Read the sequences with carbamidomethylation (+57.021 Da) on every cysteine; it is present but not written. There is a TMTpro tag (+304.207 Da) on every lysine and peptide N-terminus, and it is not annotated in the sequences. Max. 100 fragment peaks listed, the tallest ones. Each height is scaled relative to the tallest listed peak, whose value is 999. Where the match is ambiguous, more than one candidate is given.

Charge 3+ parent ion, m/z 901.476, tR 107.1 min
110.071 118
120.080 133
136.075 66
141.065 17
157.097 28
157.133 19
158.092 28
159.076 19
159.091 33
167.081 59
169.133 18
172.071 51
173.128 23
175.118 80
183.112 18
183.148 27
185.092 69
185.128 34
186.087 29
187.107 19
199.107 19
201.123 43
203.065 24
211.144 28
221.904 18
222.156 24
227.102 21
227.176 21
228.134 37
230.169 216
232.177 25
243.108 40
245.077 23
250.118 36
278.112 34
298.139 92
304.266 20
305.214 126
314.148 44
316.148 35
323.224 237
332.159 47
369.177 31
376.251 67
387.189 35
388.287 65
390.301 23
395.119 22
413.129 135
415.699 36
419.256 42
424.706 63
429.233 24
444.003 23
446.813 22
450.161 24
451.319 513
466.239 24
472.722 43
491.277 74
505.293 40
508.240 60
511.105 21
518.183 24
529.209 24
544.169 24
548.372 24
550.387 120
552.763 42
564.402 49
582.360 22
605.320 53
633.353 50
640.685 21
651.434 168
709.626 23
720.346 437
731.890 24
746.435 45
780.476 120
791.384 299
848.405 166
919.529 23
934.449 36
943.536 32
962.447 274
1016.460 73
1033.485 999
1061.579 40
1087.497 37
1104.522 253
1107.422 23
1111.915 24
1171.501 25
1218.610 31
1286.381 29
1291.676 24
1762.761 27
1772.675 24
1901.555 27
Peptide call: ADNDAGNAAIDSLLNYETVK, almost certain, 99%
PTMs: only the fixed ones
Calculated mass: 2701.4056 Da
Share of listed intensity explained: 63%
Cleavages seen: 14 of 19
Source protein: Iron-sulfur clusters transporter ABCB7, mitochondrial (Abcb7, Q61102)
Residues: 325-344
Protein's organism: Mus musculus
Measured neutral mass: 2701.406 Da
Peak annotations:
m/z 136.08: immonium Y
m/z 157.13: int. AI-CO
m/z 158.09: int. NA-CO
m/z 172.07: int. GN
m/z 173.13: int. SL-CO
m/z 183.11: int. SL-H2O
m/z 185.13: int. AI
m/z 186.09: int. NA
m/z 201.12: int. SL
m/z 203.07: int. DS
m/z 227.18: int. LL
m/z 228.13: int. LN
m/z 243.11: int. AGN
m/z 250.12: int. NY-CO
m/z 278.11: int. NY
m/z 298.14: int. IDS-H2O
m/z 305.21: whole tag
m/z 316.15: int. IDS
m/z 376.25: b1
m/z 387.19: int. AIDS
m/z 429.23: int. IDSL
m/z 451.32: y1
m/z 491.28: b2
m/z 550.39: y2
m/z 605.32: b3
m/z 651.43: y3
m/z 720.35: b4
m/z 780.48: y4
m/z 791.38: b5
m/z 848.41: b6
m/z 934.45: a7
m/z 943.54: y5
m/z 962.45: b7
m/z 1016.46: b8-NH3
m/z 1033.49: b8
m/z 1087.50: b9-NH3
m/z 1104.52: b9

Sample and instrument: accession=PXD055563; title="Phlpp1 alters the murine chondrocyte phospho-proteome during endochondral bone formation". Sample from Mus musculus. Experimental condition: material: chondrocytes; extract: total protein (unenriched); fraction: 10. Digestion: trypsin. Data acquired on Orbitrap Fusion Lumos.